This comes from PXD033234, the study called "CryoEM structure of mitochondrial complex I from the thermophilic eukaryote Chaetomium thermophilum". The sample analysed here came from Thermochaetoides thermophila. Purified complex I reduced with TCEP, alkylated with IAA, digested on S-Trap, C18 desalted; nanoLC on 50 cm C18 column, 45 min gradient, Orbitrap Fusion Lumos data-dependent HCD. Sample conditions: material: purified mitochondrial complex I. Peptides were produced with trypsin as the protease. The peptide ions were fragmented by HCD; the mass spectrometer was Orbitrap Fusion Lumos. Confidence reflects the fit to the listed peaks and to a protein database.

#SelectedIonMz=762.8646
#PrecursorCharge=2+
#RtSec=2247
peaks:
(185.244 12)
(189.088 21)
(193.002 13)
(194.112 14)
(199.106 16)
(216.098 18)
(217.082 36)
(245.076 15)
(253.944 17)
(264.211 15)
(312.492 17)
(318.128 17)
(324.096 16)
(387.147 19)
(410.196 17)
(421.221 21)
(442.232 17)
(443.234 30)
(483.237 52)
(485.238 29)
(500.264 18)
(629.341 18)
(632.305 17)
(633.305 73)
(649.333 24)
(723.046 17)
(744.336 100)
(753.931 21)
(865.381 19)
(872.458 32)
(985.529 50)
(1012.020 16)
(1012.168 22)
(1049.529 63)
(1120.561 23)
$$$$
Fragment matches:
421.221	y3
649.333	y5
1049.529	y9
1120.561	y10
217.082	b2
318.128	b3
632.305	y5-NH3
985.529	y9-CH4SO
387.147	b4-H2O
189.088	a2
Candidate peptides:
1) TDTSATDALDLM(ox)VR: 90%
Mods: oxidation on M12; Elemental formula: C61H105N17O26S; Calculated mass: 1523.7137 Da; Matched intensity: 32%; Bond coverage: 6 of 13; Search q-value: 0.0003; Measured neutral mass: 1523.715 Da; Order not fixed by the main ion series: T1-D2, T6-L9, D10-L11, M12-R14